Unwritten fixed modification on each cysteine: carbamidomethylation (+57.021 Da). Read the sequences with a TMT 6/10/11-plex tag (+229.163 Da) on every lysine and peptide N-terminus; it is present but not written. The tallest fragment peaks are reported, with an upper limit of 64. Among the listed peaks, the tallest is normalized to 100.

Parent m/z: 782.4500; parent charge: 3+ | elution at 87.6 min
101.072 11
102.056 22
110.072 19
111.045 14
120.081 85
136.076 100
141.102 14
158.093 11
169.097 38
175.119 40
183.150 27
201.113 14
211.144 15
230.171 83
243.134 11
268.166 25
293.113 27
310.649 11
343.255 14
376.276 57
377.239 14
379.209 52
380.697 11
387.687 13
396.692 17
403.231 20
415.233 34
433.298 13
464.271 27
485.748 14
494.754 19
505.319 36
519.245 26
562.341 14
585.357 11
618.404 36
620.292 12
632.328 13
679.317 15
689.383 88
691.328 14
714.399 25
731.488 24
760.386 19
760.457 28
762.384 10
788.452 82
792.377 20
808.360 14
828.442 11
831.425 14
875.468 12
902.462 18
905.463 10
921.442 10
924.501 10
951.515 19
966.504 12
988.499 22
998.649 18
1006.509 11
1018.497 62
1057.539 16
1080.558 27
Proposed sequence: ENM(ox)ATLTVLEPAVIIEK
Posterior probability: 0.90
Error: -2.0 ppm
Bond coverage: 10 of 16
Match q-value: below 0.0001
Protein: Titin (Ttn, A2ASS6)
Position in protein: 6581-6597
Assigned peaks: 376.28 y1; 505.32 y2; 618.40 y3; 731.49 y4; 998.65 y7; 620.29 b3; 691.33 b4; 792.38 b5; 905.46 b6; 1006.51 b7; 988.50 b7-H2O; 102.06 imm(E); 230.17 whole tag

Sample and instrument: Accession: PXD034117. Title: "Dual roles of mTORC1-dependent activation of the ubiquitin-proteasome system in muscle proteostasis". The sample comes from Mus musculus. Experimental condition: material: skeletal muscle. Protein digestion was performed with trypsin. Instrument of acquisition: Q Exactive HF.